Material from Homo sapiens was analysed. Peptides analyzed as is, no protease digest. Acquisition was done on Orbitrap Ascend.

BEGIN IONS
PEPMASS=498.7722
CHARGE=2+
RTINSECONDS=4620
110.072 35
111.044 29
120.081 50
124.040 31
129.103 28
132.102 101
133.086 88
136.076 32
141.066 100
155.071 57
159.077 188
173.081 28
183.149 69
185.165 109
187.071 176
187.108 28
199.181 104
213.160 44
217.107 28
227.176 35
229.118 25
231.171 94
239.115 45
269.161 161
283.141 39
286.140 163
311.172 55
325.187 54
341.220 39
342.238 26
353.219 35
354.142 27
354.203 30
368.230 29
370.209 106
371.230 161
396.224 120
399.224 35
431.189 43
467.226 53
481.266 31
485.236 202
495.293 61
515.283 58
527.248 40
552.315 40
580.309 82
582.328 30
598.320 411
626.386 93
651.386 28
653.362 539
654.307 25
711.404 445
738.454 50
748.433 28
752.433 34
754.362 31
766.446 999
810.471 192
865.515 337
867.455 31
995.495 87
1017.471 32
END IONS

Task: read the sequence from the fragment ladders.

For the precursor at m/z 498.7722 in charge state 2+, the neutral mass is 995.530 Da.

Stepping through the y ions from the C-terminus, beginning from water plus a proton (19.018):
y1 132.102: +113.084 = L/I
y2 269.161: +137.059 = H
y3 370.209: +101.048 = T
y4 485.236: +115.027 = D
y5 598.320: +113.084 = L/I
y6 711.404: +113.084 = L/I
y7 810.471: +99.067 = V
Final y -> MH+: 186.07 = a gap that fits W, or A + D, or E + G (order open)

The b ions, taken from the N-terminus, build up from a proton (1.007):
b 187.071: +186.064 = a gap that fits W, or A + D, or E + G (order open)
b 286.140: +99.069 = V
b 399.224: +113.084 = L/I

These steps get as far as <186.064>VLLDTHL, leaving the gaps open. L = Leu or Ile.

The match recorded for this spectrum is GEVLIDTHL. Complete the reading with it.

GE weighs 186.064, for the gap of 186.064.
The peptide's calculated mass is 995.529 Da.

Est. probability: 0.99
Marked peaks: imm H 110.072, y1 132.102, a2 159.077, b2 187.071, y2 269.161, b3 286.140, int(DTH) 354.142, y3 370.209, a4 371.230, b4 399.224, y4-H2O 467.226, y4 485.236, y5-H2O 580.309, y5 598.320, y6 711.404, y7 810.471